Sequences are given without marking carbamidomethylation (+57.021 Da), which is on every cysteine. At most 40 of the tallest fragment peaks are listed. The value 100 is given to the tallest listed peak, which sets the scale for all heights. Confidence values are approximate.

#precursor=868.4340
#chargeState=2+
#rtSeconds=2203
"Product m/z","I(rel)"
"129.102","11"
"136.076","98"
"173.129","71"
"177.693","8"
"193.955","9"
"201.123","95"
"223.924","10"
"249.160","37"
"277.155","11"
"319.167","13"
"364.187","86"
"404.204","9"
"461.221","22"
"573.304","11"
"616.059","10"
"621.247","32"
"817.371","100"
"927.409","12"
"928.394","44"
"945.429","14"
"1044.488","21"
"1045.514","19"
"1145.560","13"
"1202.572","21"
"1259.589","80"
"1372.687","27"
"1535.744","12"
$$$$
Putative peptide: TVYIGGTVQPVCGPCK (very strong, 99%)
Molecular formula: C75H122N20O23S2
Calculated mass: 1734.8433 Da
Error: +5.8 ppm
Cleavages seen: 11 of 15
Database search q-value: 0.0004
Observed mass: 1734.853 Da
Residues whose order the peaks leave open: T1-V2, P10-V11, P14-K16
Explained peaks: 404.204 y3+; 461.221 y4+; 621.247 y5+; 817.371 y7+; 945.429 y8+; 1044.488 y9+; 1145.560 y10+; 1202.572 y11+; 1259.589 y12+; 1372.687 y13+; 1535.744 y14+; 201.123 b2+; 364.187 b3+; 129.102 y1-H2O+; 928.394 y8-NH3+; 573.304 b6-H2O+; 173.129 a2+; 249.160 YI-CO internal; 277.155 YI internal; 136.076 imm(Y)

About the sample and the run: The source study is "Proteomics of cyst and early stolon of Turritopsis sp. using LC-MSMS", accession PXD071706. Conditions of this sample: organism: Turritopsis sp; material: early stolon; treatment: mechanical injury. The digesting enzyme was trypsin. Acquisition: HCD on LTQ Orbitrap.